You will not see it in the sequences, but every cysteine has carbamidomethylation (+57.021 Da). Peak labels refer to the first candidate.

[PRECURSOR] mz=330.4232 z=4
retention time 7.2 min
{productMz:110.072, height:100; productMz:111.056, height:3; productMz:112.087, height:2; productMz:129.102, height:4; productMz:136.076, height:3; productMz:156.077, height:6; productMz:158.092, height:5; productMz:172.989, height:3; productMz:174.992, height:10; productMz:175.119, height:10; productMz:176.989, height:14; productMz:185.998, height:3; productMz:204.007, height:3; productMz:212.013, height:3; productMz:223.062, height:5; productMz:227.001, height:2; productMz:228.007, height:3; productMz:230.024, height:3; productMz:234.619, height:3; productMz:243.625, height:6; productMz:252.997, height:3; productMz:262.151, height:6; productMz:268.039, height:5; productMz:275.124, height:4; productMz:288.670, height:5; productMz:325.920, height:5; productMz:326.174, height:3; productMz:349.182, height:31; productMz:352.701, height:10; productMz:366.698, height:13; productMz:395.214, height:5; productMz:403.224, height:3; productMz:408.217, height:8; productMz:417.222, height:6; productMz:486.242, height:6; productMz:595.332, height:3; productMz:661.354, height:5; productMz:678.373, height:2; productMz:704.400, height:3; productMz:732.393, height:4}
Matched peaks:
imm. H 110.072
imm. R-NH3 112.087
y1-NH3 158.092
y1 175.119
y4-H2O++ 234.619
y4++ 243.625
y2 262.151
precursor-H2O++++ 325.920
precursor-H2O++++ isotope 326.174
y3 349.182
b8++ 366.698
b9-H2O++ 408.217
b9++ 417.222
y4 486.242
b7 661.354
b8 732.393
Peptide matches: {"HGRPGVGATHSSR": "99%"}
Formula: C53H87N23O17
Matched intensity: 67%
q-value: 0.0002
Residues whose order the peaks leave open: H1-G7

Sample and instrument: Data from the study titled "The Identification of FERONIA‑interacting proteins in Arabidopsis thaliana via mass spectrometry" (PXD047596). Source organism: Arabidopsis thaliana. The protein sample was treated with trypsin for digestion. Setup: Q Exactive HF-X, HCD.